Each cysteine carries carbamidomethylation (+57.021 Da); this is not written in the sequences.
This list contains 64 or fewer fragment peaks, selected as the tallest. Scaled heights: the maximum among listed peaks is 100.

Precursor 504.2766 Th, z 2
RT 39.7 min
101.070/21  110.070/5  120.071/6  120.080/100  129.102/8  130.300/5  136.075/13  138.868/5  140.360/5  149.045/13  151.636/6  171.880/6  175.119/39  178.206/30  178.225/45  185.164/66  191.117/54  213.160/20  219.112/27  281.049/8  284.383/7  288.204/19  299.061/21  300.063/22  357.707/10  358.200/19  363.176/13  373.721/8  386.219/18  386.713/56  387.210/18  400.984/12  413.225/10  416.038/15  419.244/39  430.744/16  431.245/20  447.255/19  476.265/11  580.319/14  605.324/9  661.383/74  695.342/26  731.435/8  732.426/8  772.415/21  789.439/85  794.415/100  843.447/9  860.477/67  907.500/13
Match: FAQK[GG]MLR
Posterior probability: 99%
Alternatives: none
PTMs: a diglycine remnant of ubiquitin on K4; Chemical formula: C44H74N14O11S; Error: +0.4 ppm; Matched intensity: 49%; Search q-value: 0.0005; Protein: Large ribosomal subunit protein uL30 (RPL7, P18124); Protein positions: 37-43; Species: Homo sapiens
Annotated peaks:
101.070/21 [immonium Q]  110.070/5 [unknown]  120.071/6 [unknown]  120.080/100 [immonium F]  129.102/8 [unknown]  130.300/5 [unknown]  136.075/13 [unknown]  138.868/5 [unknown]  140.360/5 [unknown]  149.045/13 [unknown]  151.636/6 [unknown]  171.880/6 [unknown]  175.119/39 [y1]  178.206/30 [unknown]  178.225/45 [unknown]  185.164/66 [unknown]  191.117/54 [a2]  213.160/20 [unknown]  219.112/27 [b2]  281.049/8 [unknown]  284.383/7 [unknown]  288.204/19 [y2]  299.061/21 [unknown]  300.063/22 [unknown]  357.707/10 [unknown]  358.200/19 [unknown]  363.176/13 [unknown]  373.721/8 [unknown]  386.219/18 [unknown]  386.713/56 [y5-NH3^2]  387.210/18 [unknown]  400.984/12 [unknown]  413.225/10 [unknown]  416.038/15 [unknown]  419.244/39 [y3]  430.744/16 [y6^2]  431.245/20 [unknown]  447.255/19 [unknown]  476.265/11 [unknown]  580.319/14 [unknown]  605.324/9 [unknown]  661.383/74 [y4]  695.342/26 [unknown]  731.435/8 [unknown]  732.426/8 [unknown]  772.415/21 [y5-NH3]  789.439/85 [y5]  794.415/100 [unknown]  843.447/9 [y6-NH3]  860.477/67 [y6]  907.500/13 [unknown]

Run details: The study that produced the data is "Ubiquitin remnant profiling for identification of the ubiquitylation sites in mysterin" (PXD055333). The origin of the sample is Homo sapiens. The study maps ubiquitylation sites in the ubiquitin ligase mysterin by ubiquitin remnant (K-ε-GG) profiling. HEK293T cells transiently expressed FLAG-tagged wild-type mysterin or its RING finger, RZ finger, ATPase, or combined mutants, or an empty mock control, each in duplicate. Conditions of this sample: strain: HEK293T; material: cells; genotype: mysterin RZ finger mutant (H4509A) overexpression; extract: K-ε-GG ubiquitin remnant peptide enrichment. The digest was prepared with trypsin. The fragmentation method was HCD, and the measurements were made on Orbitrap Fusion Lumos.